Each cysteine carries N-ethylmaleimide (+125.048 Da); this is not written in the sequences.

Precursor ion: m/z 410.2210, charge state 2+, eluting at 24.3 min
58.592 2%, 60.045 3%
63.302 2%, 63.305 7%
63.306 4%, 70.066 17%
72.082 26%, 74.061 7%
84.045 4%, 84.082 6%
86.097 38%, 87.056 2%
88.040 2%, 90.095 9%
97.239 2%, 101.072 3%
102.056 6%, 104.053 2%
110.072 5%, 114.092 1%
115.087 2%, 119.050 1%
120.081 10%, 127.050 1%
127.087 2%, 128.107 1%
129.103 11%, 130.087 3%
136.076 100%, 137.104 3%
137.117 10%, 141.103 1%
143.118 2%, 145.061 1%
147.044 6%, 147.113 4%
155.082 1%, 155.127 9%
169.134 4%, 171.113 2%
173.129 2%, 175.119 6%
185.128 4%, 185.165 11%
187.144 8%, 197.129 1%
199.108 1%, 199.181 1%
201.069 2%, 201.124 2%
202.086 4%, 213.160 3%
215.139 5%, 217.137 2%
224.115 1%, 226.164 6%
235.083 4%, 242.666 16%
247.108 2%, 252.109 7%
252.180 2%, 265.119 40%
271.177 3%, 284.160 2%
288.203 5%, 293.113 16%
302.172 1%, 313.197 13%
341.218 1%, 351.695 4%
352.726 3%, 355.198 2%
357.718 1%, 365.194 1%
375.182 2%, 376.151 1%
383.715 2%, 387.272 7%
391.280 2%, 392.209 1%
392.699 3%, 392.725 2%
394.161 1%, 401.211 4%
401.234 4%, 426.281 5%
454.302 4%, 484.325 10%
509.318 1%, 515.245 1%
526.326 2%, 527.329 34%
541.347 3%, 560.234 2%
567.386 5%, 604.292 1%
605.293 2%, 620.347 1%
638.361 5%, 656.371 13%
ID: YETLSAK[Label:13C(6)15N(2)]
ID confidence: 99%
Modified residues: a heavy SILAC label on K7; Elemental formula: C30[13C]6H58N6[15N]2O13; Precursor neutral mass: 818.427 Da
Annotation: {"y1+": 155.127, "y2+": 226.164, "y3+": 313.197, "y4+": 426.281, "y5+": 527.329, "y6+": 656.371, "b2+": 293.113, "b3+": 394.161, "y1-H2O+": 137.117, "y5-H2O+": 509.318, "y6-H2O+": 638.361, "b3-H2O+": 376.151, "a2+": 265.119, "precursor-H2O++": 401.211, "internal-LS-CO": 173.129, "internal-TL-CO": 187.144, "internal-TL-H2O": 197.129, "internal-LS": 201.124, "internal-TL": 215.139, "internal-TLS-H2O": 284.160, "internal-TLS": 302.172, "imm(S)": 60.045, "imm(T)": 74.061, "imm(E-H2O)": 84.045, "imm(L/I)": 86.097, "imm(E)": 102.056, "imm(Y)": 136.076}

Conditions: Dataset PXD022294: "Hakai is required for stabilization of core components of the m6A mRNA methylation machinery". The sample was prepared from Drosophila melanogaster. Sample conditions: strain: S2R+; material: cells; silac mix: Hakai knockdown (heavy) vs lacZ control knockdown (light), forward. Proteins were digested with trypsin. Instrument and fragmentation method: Q Exactive Plus, HCD.